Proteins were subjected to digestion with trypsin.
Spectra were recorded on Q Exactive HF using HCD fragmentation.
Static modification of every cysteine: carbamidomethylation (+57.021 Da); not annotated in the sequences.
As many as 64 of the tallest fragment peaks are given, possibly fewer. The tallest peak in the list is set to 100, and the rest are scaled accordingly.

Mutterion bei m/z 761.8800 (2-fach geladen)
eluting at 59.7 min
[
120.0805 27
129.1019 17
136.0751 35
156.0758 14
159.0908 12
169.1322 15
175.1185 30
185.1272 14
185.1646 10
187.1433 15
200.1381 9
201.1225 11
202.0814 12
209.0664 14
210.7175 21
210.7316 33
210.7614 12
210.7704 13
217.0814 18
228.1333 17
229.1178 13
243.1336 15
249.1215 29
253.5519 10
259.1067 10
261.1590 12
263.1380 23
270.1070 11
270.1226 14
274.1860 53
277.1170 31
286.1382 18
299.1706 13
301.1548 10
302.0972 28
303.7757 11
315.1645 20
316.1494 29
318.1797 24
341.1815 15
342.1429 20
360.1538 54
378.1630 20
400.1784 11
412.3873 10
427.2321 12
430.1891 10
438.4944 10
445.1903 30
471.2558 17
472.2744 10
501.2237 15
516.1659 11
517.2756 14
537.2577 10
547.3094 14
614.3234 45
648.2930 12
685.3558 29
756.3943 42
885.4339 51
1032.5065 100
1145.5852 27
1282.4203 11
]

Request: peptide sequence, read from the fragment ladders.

With a charge of 2+, the precursor at m/z 761.8800 amounts to 1521.745 Da as a neutral molecule.

For the y series, read from the C-terminus and start from water plus a proton (19.018):
y1 175.1185: +156.1007 = R
y2 274.1860: +99.0675 = V
y4 517.2756: +243.0896 = perhaps D + Q, or E + N, or G + W (order unknown)
y5 614.3234: +97.0478 = P
y6 685.3558: +71.0324 = A
y7 756.3943: +71.0385 = A
y8 885.4339: +129.0396 = E
y9 1032.5065: +147.0726 = F
y10 1145.5852: +113.0787 = L/I
Intact peptide (MH+) less the final y ion: 377.17 = a stretch that the mass alone does not identify

b ladder as read from the N-terminus, with a proton (1.007) as the base:
b2 277.1170: +276.1097 = perhaps E + F (order unknown)
b3 378.1630: +101.0460 = T

Partial sequence: <gap 276.1097>TLFEAAP<gap 243.0896>VR. L = Leu or Ile.

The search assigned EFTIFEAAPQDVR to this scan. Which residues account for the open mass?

276.1097: EF, 276.111 by calculation
243.0896: QD, 243.086 by calculation
Calculated mass 1521.746 Da; observed 1521.745 Da.

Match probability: 99%
Peak annotations:
F immonium: 120.0805
y1: 175.1185
a2: 249.1215
b2-H2O: 259.1067
int(IF): 261.1590
y2: 274.1860
b2: 277.1170
b3-H2O: 360.1538
b3: 378.1630
y4: 517.2756
y5: 614.3234
y6: 685.3558
y7: 756.3943
y8: 885.4339
y9: 1032.5065
y10: 1145.5852